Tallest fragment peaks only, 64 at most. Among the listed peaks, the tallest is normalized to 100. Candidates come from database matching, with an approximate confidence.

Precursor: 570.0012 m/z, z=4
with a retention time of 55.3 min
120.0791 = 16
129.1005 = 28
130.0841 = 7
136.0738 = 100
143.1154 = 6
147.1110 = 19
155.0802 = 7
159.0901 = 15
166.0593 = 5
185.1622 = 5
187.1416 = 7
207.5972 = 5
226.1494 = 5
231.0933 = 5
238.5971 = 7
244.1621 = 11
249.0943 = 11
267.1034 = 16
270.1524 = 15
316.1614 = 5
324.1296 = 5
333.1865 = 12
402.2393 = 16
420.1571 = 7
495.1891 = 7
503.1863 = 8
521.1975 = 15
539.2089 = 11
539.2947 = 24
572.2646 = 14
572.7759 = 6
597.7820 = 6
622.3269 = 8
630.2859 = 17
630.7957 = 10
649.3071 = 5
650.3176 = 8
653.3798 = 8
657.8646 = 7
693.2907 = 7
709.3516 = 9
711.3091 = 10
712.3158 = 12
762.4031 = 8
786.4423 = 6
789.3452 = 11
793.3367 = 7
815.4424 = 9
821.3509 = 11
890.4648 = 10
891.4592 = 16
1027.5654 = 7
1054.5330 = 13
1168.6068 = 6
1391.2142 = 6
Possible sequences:
  EHGNTPGYYDGRYWTM[Oxidation]WK (very likely, 90%)
Elemental formula: C104H137N27O30S
Error: +0.5 ppm
Backbone bonds with an ion: 9 of 17
Neutral mass: 2275.976 Da
Order not shown by the fragments: E1-H2, N4-T5, Y9-D10, G11-M16
Annotation: 147.1110 = y1, 333.1865 = y2, 572.2646 = y8^2, 711.3091 = y10^2, 821.3509 = y12^2, 267.1034 = b2, 324.1296 = b3, 539.2089 = b5, 693.2907 = b7, 129.1005 = y1-18, 130.0841 = y1-17, 316.1614 = y2-17, 249.0943 = b2-18, 420.1571 = b4-18, 521.1975 = b5-18, 136.0738 = immonium Y, 159.0901 = immonium W
Looks chimeric with: RIEYSLQYIHGIGR [z=3] - 402.2393 = y4, 539.2947 = y5, 762.4031 = b6, 815.4424 = y7, 890.4648 = b7

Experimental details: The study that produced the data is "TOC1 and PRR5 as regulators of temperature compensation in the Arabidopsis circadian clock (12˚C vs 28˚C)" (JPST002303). The specimen is from Arabidopsis thaliana. Digestion: trypsin. Which instrument and fragmentation? Orbitrap Exploris 480 and HCD.